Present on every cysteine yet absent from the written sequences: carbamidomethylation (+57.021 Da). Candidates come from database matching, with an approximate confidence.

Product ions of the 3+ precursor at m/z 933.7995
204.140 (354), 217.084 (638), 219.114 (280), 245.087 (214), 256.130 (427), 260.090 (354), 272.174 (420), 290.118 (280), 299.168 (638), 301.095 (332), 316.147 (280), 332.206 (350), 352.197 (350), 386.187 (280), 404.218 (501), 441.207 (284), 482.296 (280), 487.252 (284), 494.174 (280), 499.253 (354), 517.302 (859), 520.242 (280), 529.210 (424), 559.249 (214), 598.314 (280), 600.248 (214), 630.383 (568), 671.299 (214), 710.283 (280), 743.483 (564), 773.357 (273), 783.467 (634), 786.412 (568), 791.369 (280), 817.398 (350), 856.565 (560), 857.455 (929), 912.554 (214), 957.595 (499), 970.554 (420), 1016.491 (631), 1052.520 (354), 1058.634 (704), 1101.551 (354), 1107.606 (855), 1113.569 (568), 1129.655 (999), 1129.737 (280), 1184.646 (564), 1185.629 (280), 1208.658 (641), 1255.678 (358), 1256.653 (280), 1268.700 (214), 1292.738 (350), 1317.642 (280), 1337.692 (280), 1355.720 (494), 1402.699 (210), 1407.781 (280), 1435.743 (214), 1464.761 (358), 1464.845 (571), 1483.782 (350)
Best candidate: AINAEVVACSVDSQFTHLAWINTPR
Est. probability: 99%
Modifications: only the fixed ones; Theoretical neutral mass: 2798.3810 Da; Precursor error: -1.5 ppm; Share of listed intensity explained: 29%; Observed mass: 2798.377 Da; Stretches of unproven order: A1-N3, A4-E5, V7-A8, C9-S13, W20-T23, P24-R25
Marked peaks: 272.174 [y2], 786.412 [y6], 857.455 [y7], 970.554 [y8], 1107.606 [y9], 1208.658 [y10], 1355.720 [y11], 1483.782 [y12], 1016.491 [y17++], 1101.551 [y19++], 299.168 [b3], 499.253 [b5], 598.314 [b6], 1337.692 [y11-H2O], 352.197 [b4-H2O]

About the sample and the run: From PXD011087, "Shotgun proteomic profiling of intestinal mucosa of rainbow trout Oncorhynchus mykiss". The biological material was derived from Oncorhynchus mykiss. Sample details: material: posterior intestinal mucosa; treatment: Yersinia ruckeri biotype 1 (CSF007-82) bath exposure; time: 3 days post exposure; extract: FASP tryptic digest. Proteins were proteolysed with trypsin. Measurements were performed with TripleTOF 5600 as the instrument.